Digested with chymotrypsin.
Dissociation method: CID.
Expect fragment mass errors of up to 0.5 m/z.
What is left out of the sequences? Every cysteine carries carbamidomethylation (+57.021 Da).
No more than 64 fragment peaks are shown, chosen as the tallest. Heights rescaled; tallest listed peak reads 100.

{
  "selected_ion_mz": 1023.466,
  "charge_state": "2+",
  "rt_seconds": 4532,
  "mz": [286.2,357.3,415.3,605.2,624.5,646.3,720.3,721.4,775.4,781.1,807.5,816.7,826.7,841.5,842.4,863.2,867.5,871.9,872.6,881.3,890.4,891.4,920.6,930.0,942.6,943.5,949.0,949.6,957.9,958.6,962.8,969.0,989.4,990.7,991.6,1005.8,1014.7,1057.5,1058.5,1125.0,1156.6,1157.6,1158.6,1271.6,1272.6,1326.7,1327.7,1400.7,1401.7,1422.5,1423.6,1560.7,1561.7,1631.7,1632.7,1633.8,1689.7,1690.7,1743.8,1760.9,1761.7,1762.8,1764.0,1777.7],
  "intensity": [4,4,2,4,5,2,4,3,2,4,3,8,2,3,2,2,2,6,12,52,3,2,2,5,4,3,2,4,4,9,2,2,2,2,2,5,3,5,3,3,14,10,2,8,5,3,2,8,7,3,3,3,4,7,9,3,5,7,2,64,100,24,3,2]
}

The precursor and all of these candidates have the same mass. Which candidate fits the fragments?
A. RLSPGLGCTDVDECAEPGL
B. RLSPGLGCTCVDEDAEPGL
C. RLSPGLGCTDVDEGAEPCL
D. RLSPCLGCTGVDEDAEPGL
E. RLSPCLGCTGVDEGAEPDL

It's A: RLSPGLGCTDVDECAEPGL.

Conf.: confident
Identified fragments:
ion	m/z
y3	286.2
y4	415.3
y6	646.3
y7	775.4
y8	890.4
y9	989.4
y13	1422.5
y16	1689.7
b3	357.3
b6	624.5
b8	841.5
b9	942.6
b10	1057.5
b11	1156.6
b12	1271.6
b13	1400.7
b14	1560.7
b15	1631.7
b16	1760.9
b16 2+	881.3
b16-NH3	1743.8
b8 isotope	842.4
y8 isotope	891.4
b10 isotope	1058.5
b11 isotope	1157.6
b12 isotope	1272.6
b13 isotope	1401.7
b14 isotope	1561.7